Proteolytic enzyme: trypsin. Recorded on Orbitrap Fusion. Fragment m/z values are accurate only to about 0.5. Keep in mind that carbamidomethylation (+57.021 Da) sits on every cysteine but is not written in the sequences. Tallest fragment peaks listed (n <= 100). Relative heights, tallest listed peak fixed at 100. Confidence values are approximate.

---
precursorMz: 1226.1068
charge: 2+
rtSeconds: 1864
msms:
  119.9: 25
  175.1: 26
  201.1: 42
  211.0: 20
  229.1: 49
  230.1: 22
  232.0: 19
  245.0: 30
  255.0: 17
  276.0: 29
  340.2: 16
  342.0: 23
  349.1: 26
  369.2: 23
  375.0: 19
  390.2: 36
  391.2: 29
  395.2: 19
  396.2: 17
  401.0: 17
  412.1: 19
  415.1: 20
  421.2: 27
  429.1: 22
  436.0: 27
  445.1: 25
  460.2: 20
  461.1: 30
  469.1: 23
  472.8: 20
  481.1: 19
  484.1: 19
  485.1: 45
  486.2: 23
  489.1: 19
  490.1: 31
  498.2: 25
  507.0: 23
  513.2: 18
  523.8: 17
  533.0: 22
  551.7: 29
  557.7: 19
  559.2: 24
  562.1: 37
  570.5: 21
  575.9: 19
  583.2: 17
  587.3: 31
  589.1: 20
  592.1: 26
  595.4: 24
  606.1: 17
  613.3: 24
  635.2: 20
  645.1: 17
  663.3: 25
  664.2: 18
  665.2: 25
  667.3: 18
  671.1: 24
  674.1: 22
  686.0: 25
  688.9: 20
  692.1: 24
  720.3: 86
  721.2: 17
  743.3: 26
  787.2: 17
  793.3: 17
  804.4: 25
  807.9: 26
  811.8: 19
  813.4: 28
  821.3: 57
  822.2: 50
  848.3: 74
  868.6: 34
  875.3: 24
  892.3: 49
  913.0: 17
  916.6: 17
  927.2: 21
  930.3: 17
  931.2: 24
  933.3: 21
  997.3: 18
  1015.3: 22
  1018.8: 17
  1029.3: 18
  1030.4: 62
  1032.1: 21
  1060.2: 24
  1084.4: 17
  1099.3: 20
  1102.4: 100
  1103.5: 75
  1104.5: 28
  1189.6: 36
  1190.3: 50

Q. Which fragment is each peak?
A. 119.9 F immonium; 175.1 y1; 201.1 a2; 211.0 b2-H2O; 229.1 b2; 276.0 y2; 342.0 b3; 390.2 y3; 429.1 b4; 461.1 y4; 498.2 b5-H2O; 562.1 y5; 595.4 y12²⁺; 663.3 y6 or b6; 720.3 y7; 721.2 y7 M+1; 821.3 y8; 848.3 b8; 875.3 y9-NH3; 892.3 y9; 930.3 b9-NH3; 1084.4 y11-H2O; 1102.4 y11; 1103.5 y11 M+1; 1189.6 y12

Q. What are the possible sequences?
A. DLLSSFNAVNSGGSPLATGTTANTR
Conf.: near certain

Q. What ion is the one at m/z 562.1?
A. m/z 562.1 represents y5, namely the last 5 residues (TANTR), charge 1+.

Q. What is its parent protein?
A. Lysine-specific demethylase 5 (Kdm5, Q9VMJ7, Drosophila melanogaster), residues 404 to 428.

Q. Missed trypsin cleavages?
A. No missed sites.